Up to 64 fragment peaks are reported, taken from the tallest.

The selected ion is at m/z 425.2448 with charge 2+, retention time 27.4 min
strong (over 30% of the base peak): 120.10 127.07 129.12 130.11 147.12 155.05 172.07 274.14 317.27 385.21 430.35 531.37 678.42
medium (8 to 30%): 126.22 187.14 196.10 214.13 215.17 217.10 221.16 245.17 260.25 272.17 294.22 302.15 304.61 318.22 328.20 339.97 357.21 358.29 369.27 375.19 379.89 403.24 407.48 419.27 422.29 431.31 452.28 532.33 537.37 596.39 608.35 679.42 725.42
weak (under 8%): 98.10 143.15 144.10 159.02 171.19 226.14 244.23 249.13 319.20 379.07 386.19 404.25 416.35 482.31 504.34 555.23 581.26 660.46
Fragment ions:
y1: 147.12
y2: 260.25
y3: 317.27
y4: 430.35
y5: 531.37
y6: 678.42
y6++: 339.97
b2: 172.07
b3: 319.20
y1-H2O: 129.12
y6-H2O: 660.46
b2-NH3: 155.05
b3-NH3: 302.15
b4-NH3: 403.24
a2: 144.10
prec-H2O++: 416.35
imm(F): 120.10
y4 13C: 431.31
y5 13C: 532.33
y6 13C: 679.42
Plausible peptides:
1) GNFTLGIK | high, 99%
Modifications: none; Calculated monoisotopic mass: 848.4756 Da; Mass error: -0.7 ppm; Bond coverage: 6 of 7; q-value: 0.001; Taxon: Nitratidesulfovibrio vulgaris; Order not shown by the fragments: G1-N2

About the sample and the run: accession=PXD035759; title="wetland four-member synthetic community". Recorded for this sample: organism: Ruminiclostridium cellulolyticum + Desulfovibrio vulgaris + Methanospirillum hungatei + Methanosaeta concilii; strain: H10 + Hildenborough + JF-1 + GP6; material: cells (quad-culture cell pellet); medium: modified VM medium with 10 g/L cellulose. Digestion of the proteins employed trypsin. The measurements used LTQ Orbitrap Elite as the mass spectrometer and HCD for fragmentation. The fragment scans are low resolution (about ±0.5 m/z).